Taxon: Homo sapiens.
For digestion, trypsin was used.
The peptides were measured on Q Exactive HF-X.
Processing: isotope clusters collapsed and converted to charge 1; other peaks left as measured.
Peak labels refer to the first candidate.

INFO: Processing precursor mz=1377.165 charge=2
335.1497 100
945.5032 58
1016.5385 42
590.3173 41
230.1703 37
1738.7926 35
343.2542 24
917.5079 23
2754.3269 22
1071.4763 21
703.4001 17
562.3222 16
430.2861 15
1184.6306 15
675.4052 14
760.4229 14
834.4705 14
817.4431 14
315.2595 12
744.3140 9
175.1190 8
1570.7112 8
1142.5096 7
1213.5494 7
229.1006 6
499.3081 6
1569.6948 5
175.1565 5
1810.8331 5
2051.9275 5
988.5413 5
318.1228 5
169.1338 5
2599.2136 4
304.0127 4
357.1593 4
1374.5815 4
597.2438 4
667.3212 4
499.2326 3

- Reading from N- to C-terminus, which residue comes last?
  Arginine, i.e. R.

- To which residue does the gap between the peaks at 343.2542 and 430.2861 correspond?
  It works out to 87.0319, which fits serine (S) (residue mass 87.0320).

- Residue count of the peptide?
  Residues: 23.

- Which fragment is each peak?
  y1 +R at 175.1190, y2 +C(cam) at 335.1497, y4 +FD at 597.2438, y5 +F at 744.3140, y8 +PMV at 1071.4763, y9 +A at 1142.5096, y10 +A at 1213.5494, y13 +PVC(cam) at 1569.6948, b1 +(tmt)-L at 343.2542, b2 +S at 430.2861, b3 +C(cam) at 590.3173, b4 +I at 703.4001, b5 +G at 760.4229, b6 +G at 817.4431, b7 +Q at 945.5032, b8 +A at 1016.5385, b10 +PA at 1184.6306, y2-NH3 at 318.1228, a1 at 315.2595, a3 at 562.3222, a4 at 675.4052, a7 at 917.5079, a8 at 988.5413, internal-PM at 229.1006, internal-PVC(cam) at 357.1593, internal-PVC(cam)AA at 499.2326, whole tag at 230.1703, y13 isotope at 1570.7112

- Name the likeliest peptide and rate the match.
  (tmt)-LSC(cam)IGGQAPAPVC(cam)AAPMVFFDC(cam)R
How sure: 0.99

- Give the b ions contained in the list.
  b1, b2, b3, b4, b5, b6, b7, b8 and b10.

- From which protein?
  Mucin-5AC (MUC5AC, P98088), residues 790 to 812.

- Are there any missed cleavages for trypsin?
  It has none.

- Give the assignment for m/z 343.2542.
  The ion at m/z 343.2542 is b1, corresponding to the first residue (L), charge 1+.